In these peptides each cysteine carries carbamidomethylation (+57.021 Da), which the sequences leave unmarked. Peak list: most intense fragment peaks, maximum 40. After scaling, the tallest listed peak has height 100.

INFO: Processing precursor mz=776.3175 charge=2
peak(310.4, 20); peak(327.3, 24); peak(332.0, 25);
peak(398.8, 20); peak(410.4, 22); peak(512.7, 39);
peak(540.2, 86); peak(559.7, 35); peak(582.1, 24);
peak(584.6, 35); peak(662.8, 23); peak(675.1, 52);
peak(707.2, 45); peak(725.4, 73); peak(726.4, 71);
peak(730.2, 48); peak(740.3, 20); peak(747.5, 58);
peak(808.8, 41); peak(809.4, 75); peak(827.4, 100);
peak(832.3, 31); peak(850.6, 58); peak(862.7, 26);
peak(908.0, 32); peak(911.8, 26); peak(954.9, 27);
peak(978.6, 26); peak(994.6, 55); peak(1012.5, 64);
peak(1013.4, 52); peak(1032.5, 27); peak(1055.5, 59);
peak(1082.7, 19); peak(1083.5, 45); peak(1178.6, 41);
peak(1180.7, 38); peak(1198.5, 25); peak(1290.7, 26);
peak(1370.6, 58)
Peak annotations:
540.2  y5
827.4  y7 +TW
725.4  b6
1012.5  b8 +TW
1083.5  b9 +A
1198.5  b10 +D
1370.6  b12 +DG
First choice: YPDYSVTWADDGY
Estimated probability: 99%
Error: +0.2 ppm
Intensity explained: 27%
Bonds covered: 5 of 12
Source protein: 14 kDa phosphohistidine phosphatase (PHPT1, P59083)
Organism: Sus scrofa
Neutral mass: 1550.620 Da

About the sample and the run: Origin (species): Sus scrofa domesticus. Recorded for this sample: strain: Pietrain; material: epididymal spermatozoa; health: mature fertile; fraction: gel band 17; extract: SDS extraction, SDS-PAGE in-gel tryptic digest. Enzymatic digestion was performed using trypsin. Acquisition details: instrument LTQ Orbitrap Velos, fragmentation CID. Low-resolution MS/MS; allow 0.5 m/z on fragment masses.